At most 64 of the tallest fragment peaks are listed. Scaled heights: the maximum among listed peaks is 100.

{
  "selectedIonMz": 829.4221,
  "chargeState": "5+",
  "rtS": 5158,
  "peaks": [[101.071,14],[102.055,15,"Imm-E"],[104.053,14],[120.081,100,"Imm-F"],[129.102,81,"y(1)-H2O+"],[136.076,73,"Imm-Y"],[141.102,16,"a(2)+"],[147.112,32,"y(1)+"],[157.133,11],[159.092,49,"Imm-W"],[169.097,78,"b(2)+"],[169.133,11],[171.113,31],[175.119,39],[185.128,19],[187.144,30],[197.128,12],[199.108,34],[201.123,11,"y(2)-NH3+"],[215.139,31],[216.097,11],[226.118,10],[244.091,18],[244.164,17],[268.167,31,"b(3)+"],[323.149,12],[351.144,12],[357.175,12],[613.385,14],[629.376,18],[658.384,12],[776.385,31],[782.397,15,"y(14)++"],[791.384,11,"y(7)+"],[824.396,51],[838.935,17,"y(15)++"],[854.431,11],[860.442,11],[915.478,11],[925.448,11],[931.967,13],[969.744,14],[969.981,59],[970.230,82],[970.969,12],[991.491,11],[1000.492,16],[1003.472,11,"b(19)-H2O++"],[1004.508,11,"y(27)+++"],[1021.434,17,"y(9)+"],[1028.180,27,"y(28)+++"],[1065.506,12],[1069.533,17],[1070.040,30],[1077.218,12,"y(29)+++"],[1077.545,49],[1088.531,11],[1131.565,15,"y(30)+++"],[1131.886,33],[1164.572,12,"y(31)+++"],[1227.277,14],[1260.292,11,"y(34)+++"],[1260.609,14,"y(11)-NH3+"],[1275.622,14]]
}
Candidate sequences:
1. APVPTGEVYFADSFDRGTLSGWILSKAKKDDTDDEIAK, probability 90%
Elemental formula: C185H284N46O62 | Mass error: +6.2 ppm | Bonds covered: 13 of 37 | Organism: Homo sapiens | Observed mass: 4142.074 Da | Order taken from the database: A1-P2, T5-E7, D12-I23, S25-K29, T32-A37

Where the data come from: The sample derives from Homo sapiens. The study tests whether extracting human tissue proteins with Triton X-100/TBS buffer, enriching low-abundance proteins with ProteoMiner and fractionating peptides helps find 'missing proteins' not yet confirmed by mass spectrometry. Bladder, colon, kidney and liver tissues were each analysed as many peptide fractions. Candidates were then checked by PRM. Sample details: material: liver tissue; method: LC-MS/MS, Q Exactive HF. Peptides were generated by digestion with trypsin. For these spectra the fragmentation method was HCD.